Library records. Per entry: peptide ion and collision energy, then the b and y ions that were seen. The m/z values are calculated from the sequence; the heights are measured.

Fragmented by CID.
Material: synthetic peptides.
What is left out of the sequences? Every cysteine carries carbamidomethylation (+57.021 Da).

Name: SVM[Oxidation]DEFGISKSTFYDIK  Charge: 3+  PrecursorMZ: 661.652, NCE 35
(187.1077) 2 b2
(188.1155) 1 y3²⁺
(260.1969) 16 y2
(334.1431) 4 b3
(343.1814) 1 y5²⁺
(375.2238) 3 y3
(437.2213) 1 y7²⁺
(449.1701) 3 b4
(501.2687) 5 y8²⁺
(538.2871) 5 y4
(544.7848) 22 y9²⁺
(555.7604) 8 b10²⁺
(578.2126) 8 b5
(601.3268) 6 y10²⁺
(629.8375) 30 y11²⁺
(649.8003) 41 b12²⁺
(685.3555) 12 y5
(703.3718) 30 y12²⁺
(723.3345) 6 b13²⁺
(725.2811) 6 b6
(767.8930) 20 y13²⁺
(782.3026) 5 b7
(786.4033) 12 y6
(804.8661) 6 b14²⁺
(825.4065) 100 y14²⁺
(862.3796) 30 b15²⁺
(873.4352) 20 y7
(895.3866) 10 b8
(918.9216) 3 b16²⁺
(948.4584) 1 y16²⁺
(982.4186) 4 b9
(1001.5302) 1 y8
(1088.5623) 2 y9
(1110.5135) 4 b10
(1197.5457) 1 b11
(1258.6677) 1 y11
(1298.5933) 1 b12
(1405.7362) 1 y12
(1445.6617) 1 b13

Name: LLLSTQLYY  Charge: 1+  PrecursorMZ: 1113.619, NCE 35
(340.2595) 2 b3
(345.1445) 1 y2
(427.2915) 1 b4
(458.2286) 2 y3
(528.3392) 2 b5
(586.2871) 6 y4
(656.3978) 31 b6
(687.3348) 4 y5
(769.4818) 57 b7
(774.3668) 11 y6
(887.4509) 23 y7
(932.5452) 100 b8
(1000.5350) 1 y8

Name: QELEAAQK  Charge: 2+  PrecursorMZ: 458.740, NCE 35
(147.1128) 53 y1
(209.1264) 1 y4²⁺
(258.1085) 61 b2
(275.1714) 38 y2
(330.1898) 2 y6²⁺
(346.2085) 2 y3
(371.1925) 4 b3
(417.2456) 4 y4
(500.2351) 4 b4
(546.2882) 1 y5
(571.2722) 1 b5
(642.3093) 38 b6
(659.3723) 12 y6
(770.3679) 100 b7
(788.4149) 3 y7

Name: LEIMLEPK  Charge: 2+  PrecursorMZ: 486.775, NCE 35
(147.1128) 1 y1
(243.1339) 42 b2
(244.1656) 15 y2
(309.1700) 1 y5²⁺
(356.2180) 12 b3
(365.7120) 3 y6²⁺
(373.2082) 8 y3
(430.2333) 1 y7²⁺
(487.2585) 1 b4
(600.3425) 7 b5
(617.3327) 25 y5
(729.3851) 8 b6
(730.4167) 100 y6
(826.4379) 1 b7
(859.4594) 5 y7

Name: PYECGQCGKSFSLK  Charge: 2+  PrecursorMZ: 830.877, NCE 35
(260.1969) 6 y2
(261.1234) 19 b2
(347.2289) 19 y3
(383.7265) 1 y7²⁺
(390.1660) 41 b3
(494.2973) 22 y4
(527.7711) 2 y9²⁺
(550.1966) 30 b4
(556.2819) 11 y10²⁺
(581.3293) 63 y5
(584.2315) 6 b10²⁺
(607.2181) 7 b5
(636.2972) 51 y11²⁺
(657.7657) 10 b11²⁺
(700.8185) 99 y12²⁺
(701.2817) 99 b12²⁺
(709.4243) 13 y6
(735.2767) 37 b6
(757.8238) 15 b13²⁺
(766.4457) 100 y7
(782.3502) 75 y13²⁺
(895.3073) 24 b7
(926.4764) 69 y8
(952.3287) 9 b8
(1054.5350) 14 y9
(1080.4237) 54 b9
(1111.5564) 69 y10
(1167.4558) 10 b10
(1271.5872) 85 y11
(1314.5242) 29 b11
(1400.6296) 27 y12
(1401.5562) 39 b12
(1514.6403) 17 b13
(1563.6930) 6 y13

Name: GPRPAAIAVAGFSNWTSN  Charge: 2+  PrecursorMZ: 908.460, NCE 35
(311.1826) 5 b3
(321.1405) 2 y3
(408.2354) 1 b4
(417.2532) 1 b9²⁺
(452.7718) 1 b10²⁺
(479.2725) 3 b5
(481.2825) 1 b11²⁺
(507.2198) 5 y4
(550.3096) 7 b6
(598.3328) 1 b13²⁺
(621.2627) 4 y5
(655.3542) 2 b14²⁺
(663.3937) 31 b7
(708.2947) 11 y6
(734.4308) 24 b8
(748.3939) 18 b15²⁺
(798.9177) 14 b16²⁺
(831.4233) 2 y16²⁺
(833.4992) 100 b9
(842.4337) 24 b17²⁺
(855.3632) 6 y7
(879.9497) 4 y17²⁺
(904.5363) 1 b10
(912.3846) 1 y8
(961.5578) 10 b11
(983.4218) 35 y9
(1082.4901) 12 y10
(1108.6262) 41 b12
(1153.5272) 11 y11
(1195.6582) 11 b13
(1266.6113) 3 y12
(1309.7012) 15 b14
(1337.6484) 1 y13
(1408.6855) 1 y14
(1495.7805) 13 b15
(1505.7383) 6 y15
(1596.8281) 1 b16
(1661.8395) 1 y16

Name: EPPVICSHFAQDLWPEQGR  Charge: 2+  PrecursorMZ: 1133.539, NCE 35
(360.1990) 5 y3
(423.2238) 1 b4
(489.2416) 2 y4
(534.2526) 1 b9²⁺
(536.3079) 1 b5
(586.2944) 100 y5
(600.2938) 1 y10²⁺
(691.3139) 1 b12²⁺
(696.3385) 1 b6
(742.3575) 1 y12²⁺
(772.3737) 30 y6
(783.3705) 1 b7
(785.8735) 1 y13²⁺
(865.8888) 5 y14²⁺
(885.4577) 49 y7
(889.4219) 1 b15²⁺
(920.4294) 5 b8
(922.4308) 8 y15²⁺
(953.9432) 1 b16²⁺
(1000.4847) 16 y8
(1017.9725) 1 b17²⁺
(1020.4915) 29 y17²⁺
(1046.4833) 1 b18²⁺
(1067.4979) 6 b9
(1128.5432) 1 y9
(1138.5350) 1 b10
(1199.5803) 23 y10
(1266.5936) 5 b11
(1346.6488) 17 y11
(1381.6205) 13 b12
(1483.7076) 7 y12
(1494.7046) 9 b13
(1570.7397) 10 y13
(1680.7839) 32 b14
(1730.7704) 11 y14
(1777.8367) 1 b15
(1843.8544) 2 y15
(1906.8793) 2 b16
(1942.9229) 2 y16

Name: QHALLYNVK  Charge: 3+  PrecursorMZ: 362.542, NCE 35
(123.5942) 1 y2²⁺
(133.5660) 1 b2²⁺
(147.1128) 8 y1
(169.0846) 1 b3²⁺
(180.6157) 1 y3²⁺
(225.6266) 7 b4²⁺
(246.1812) 6 y2
(262.1474) 24 y4²⁺
(266.1248) 2 b2
(282.1686) 29 b5²⁺
(318.6894) 42 y5²⁺
(337.1619) 6 b3
(360.2242) 1 y3
(375.2314) 2 y6²⁺
(410.7500) 1 y7²⁺
(420.7218) 1 b7²⁺
(450.2459) 60 b4
(470.2560) 3 b8²⁺
(479.2794) 2 y8²⁺
(523.2875) 100 y4
(563.3300) 15 b5
(636.3715) 19 y5
(726.3933) 1 b6
(749.4556) 1 y6
(820.4927) 1 y7
(840.4363) 1 b7